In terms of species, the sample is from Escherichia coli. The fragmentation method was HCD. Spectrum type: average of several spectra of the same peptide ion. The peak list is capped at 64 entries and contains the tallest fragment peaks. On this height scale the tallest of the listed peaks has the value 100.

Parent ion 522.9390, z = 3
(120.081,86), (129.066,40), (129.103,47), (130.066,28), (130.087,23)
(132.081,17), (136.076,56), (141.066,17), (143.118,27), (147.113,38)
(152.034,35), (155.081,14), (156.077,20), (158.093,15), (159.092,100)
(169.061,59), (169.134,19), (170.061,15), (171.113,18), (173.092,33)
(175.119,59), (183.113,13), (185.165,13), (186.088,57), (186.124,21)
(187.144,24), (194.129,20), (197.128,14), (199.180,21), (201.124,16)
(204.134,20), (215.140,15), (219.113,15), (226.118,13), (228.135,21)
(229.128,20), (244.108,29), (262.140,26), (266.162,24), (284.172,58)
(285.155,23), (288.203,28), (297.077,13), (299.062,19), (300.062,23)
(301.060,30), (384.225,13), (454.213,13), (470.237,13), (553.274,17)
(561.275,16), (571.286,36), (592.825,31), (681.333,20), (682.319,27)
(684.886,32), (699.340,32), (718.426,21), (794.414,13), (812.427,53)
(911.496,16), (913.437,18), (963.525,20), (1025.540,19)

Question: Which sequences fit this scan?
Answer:
#1 GQWGLNVLQTADHK (very high, 99%)

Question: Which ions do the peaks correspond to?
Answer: 159.092 (immonium W) | 169.061 (b2-NH3) | 284.172 (y2) | 186.088 (b2) | 812.427 (y7) | 129.103 (y1-H2O) | 147.113 (y1) | 571.286 (y5) | 699.340 (y6) | 682.319 (y6-NH3) | 266.162 (y2-H2O) | 130.087 (y1-NH3) | 285.155 (internal GLN) | 681.333 (y6-H2O) | 1025.540 (y9) | 553.274 (y5-H2O) | 911.496 (y8) | 158.093 (a2) | 470.237 (y4) | 384.225 (internal GLNV) | 794.414 (y7-H2O)

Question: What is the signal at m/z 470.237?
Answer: For m/z 470.237, the assignment is y4: the last 4 residues (ADHK), charge 1+.

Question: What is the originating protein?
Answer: Formate channel FocA (focA, P0AC23), residues 143 to 156.

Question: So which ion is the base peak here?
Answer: The ion at m/z 159.092 is immonium W, corresponding to the immonium ion of tryptophan.

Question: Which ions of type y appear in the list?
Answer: y1, y2, y4, y5, y6, y7, y8 and y9.